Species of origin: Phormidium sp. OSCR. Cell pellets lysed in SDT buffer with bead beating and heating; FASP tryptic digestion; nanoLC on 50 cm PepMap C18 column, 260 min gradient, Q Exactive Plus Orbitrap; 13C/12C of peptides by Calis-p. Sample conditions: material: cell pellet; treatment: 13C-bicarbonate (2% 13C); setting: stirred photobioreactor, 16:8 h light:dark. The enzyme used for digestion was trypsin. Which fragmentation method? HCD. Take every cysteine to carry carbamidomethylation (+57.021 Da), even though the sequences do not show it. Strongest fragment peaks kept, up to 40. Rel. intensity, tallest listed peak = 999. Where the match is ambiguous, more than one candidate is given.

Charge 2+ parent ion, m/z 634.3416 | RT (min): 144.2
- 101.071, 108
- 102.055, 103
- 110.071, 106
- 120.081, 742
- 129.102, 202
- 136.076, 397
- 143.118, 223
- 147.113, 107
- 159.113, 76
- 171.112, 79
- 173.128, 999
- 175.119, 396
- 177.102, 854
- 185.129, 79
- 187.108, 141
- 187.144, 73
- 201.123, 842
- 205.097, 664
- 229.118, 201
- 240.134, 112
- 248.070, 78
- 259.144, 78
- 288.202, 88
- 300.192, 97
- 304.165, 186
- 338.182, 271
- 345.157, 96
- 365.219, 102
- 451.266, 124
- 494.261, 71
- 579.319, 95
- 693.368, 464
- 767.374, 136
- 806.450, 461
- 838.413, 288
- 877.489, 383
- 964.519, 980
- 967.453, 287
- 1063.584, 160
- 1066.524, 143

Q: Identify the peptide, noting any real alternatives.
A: {"GFVSALNQIYR": 0.99}

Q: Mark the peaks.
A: 101.071 (immonium Q); 120.081 (immonium F); 136.076 (immonium Y); 159.113 (internal VS-28); 175.119 (y1); 177.102 (a2); 185.129 (internal AL); 187.108 (internal VS); 205.097 (b2); 304.165 (b3); 338.182 (y2); 451.266 (y3); 579.319 (y4); 693.368 (y5); 806.450 (y6); 877.489 (y7); 964.519 (y8); 1063.584 (y9)
Likely also present: SLVEACLEAFK (2+, m/z 633.82): 147.113 (y1); 201.123 (b2); 300.192 (b3); 365.219 (y3); 494.261 (y4); 767.374 (y6); 838.413 (y7); 967.453 (y8); 1066.524 (y9)